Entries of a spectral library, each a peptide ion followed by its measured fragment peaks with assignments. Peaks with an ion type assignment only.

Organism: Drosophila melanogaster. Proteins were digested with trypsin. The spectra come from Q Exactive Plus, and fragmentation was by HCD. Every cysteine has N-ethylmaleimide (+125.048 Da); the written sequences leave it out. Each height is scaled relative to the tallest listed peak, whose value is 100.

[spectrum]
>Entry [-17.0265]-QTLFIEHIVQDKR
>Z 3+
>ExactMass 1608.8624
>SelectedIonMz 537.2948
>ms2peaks
120.081 | 100 [immonium F]
175.119 | 23 [y1]
267.108 | 10 [int. EH]
303.214 | 53 [y2]
308.161 | 11 [b3-H2O]
326.171 | 11 [b3]
380.193 | 12 [int. IEH]
428.907 | 14 [y10+++]
448.259 | 29 [y7++]
503.775 | 14 [y8-H2O++]
512.781 | 26 [y8++]
546.299 | 13 [y4]
569.323 | 58 [y9++]
642.857 | 56 [y10++]
645.370 | 23 [y5]
758.453 | 20 [y6]
Match probability: 99%

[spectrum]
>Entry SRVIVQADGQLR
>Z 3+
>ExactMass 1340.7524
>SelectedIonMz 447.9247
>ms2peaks
101.071 | 49 [immonium Q]
175.119 | 38 [y1]
288.203 | 13 [y2]
343.209 | 15 [b3]
385.201 | 17 [y7-H2O++]
428.298 | 12 [a4]
456.293 | 100 [b4]
473.283 | 69 [y4]
527.367 | 21 [a5]
555.362 | 77 [b5]
588.310 | 62 [y5]
659.347 | 77 [y6]
683.420 | 29 [b6]
770.379 | 32 [y7-NH3]
787.406 | 17 [y7]
Match probability: 99%

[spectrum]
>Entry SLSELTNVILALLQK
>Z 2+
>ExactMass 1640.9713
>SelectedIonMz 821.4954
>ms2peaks
147.113 | 16 [y1]
173.129 | 96 [a2]
189.087 | 9 [int. SE-CO]
199.072 | 9 [int. SE-H2O]
201.124 | 65 [b2]
217.082 | 39 [int. SE]
242.150 | 11 [int. LQ]
257.161 | 10 [y2-H2O]
258.145 | 19 [y2-NH3]
270.145 | 22 [b3-H2O]
275.171 | 26 [y2]
288.155 | 25 [b3]
312.155 | 10 [int. LSE-H2O]
330.166 | 26 [int. LSE]
388.256 | 45 [y3]
399.188 | 48 [b4-H2O]
411.297 | 8 [int. ILAL]
417.198 | 28 [b4]
501.340 | 47 [y4]
502.288 | 12 [a5]
512.272 | 16 [b5-H2O]
530.282 | 11 [b5]
572.377 | 49 [y5]
613.321 | 9 [b6-H2O]
685.461 | 53 [y6]
798.545 | 94 [y7]
826.430 | 9 [b8-H2O]
844.441 | 15 [b8]
897.613 | 28 [y8]
1011.656 | 55 [y9]
1112.704 | 100 [y10]
1225.789 | 37 [y11]
1354.832 | 14 [y12]
1441.863 | 29 [y13]
Match probability: 99%